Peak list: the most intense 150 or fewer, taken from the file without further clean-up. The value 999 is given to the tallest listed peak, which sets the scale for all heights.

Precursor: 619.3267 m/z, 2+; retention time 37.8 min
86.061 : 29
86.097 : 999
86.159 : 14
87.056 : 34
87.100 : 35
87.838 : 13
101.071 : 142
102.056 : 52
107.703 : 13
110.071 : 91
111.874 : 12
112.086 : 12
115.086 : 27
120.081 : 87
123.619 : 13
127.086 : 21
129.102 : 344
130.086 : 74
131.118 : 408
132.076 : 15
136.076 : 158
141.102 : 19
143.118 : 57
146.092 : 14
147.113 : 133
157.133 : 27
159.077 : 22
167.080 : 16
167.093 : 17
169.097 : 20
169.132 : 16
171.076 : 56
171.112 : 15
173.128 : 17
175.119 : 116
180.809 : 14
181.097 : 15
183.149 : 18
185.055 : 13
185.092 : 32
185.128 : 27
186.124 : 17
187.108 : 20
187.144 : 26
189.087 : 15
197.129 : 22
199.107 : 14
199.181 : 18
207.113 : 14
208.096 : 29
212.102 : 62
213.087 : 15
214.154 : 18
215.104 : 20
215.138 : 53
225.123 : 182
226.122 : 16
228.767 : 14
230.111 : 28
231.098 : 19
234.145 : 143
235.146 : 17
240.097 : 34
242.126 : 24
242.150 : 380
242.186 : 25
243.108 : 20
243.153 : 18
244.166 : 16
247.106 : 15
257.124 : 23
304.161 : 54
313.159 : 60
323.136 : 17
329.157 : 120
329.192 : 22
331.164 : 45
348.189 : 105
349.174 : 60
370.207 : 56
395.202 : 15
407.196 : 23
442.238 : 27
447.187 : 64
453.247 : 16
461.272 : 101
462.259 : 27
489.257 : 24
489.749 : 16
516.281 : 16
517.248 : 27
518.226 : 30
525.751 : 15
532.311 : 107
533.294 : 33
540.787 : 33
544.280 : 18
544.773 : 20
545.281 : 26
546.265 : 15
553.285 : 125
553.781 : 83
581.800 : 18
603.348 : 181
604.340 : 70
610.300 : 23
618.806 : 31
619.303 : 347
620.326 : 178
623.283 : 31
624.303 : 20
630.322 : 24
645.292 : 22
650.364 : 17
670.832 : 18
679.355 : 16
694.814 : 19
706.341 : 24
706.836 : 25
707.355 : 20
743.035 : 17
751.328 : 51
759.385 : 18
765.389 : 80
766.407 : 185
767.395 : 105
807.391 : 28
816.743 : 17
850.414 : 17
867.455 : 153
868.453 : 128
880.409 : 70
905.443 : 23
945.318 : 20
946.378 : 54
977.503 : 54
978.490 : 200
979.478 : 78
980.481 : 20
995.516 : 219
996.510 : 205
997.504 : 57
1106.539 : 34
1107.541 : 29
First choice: LQQTYAALNSK isolated at M+1
Match probability: 90%
Next best: none close
Modified residues: none | Calculated mass: 1235.6510 Da | Share of listed intensity explained: 52% | Cleavages seen: 9 of 10 | Protein: Ras GTPase-activating-like protein IQGAP1 (IQGAP1, P46940) | Location: 1506-1516 | Residues whose order the peaks leave open: L1-Q2
Marked peaks: 147.113 y1, 234.145 y2, 348.189 y3, 461.272 y4, 532.311 y5, 603.348 y6, 766.407 y7, 867.455 y8, 995.516 y9, 242.150 b2, 370.207 b3, 129.102 y1-H2O, 130.086 y1-NH3, 331.164 y3-NH3, 977.503 y9-H2O, 978.490 y9-NH3, 489.257 y9-H2O²⁺, 489.749 y9-NH3²⁺, 1106.539 y10-NH3, 553.285 y10-H2O²⁺, 225.123 b2-NH3, 453.247 b4-H2O, 214.154 a2, 157.133 int(AL-CO), 185.128 int(AL), 212.102 int(QT-H2O), 230.111 int(QT), 257.124 int(QQ), 407.196 int(TYAA), 86.097 imm L/I, 87.056 imm N, 101.071 imm Q, 136.076 imm Y, 87.100 imm L/I 13C, 235.146 y2 13C, 243.153 b2 13C, 868.453 y8 13C, 1107.541 y10-NH3 13C

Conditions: The specimen is from Homo sapiens. Conditions of this sample: material: lung tissue; clinical group: adjacent non-malignant lung tissue; method: nanoLC-MS/MS, Q Exactive Plus, data-dependent, label-free. The peptides come from proteins digested with trypsin. Fragmentation type: HCD.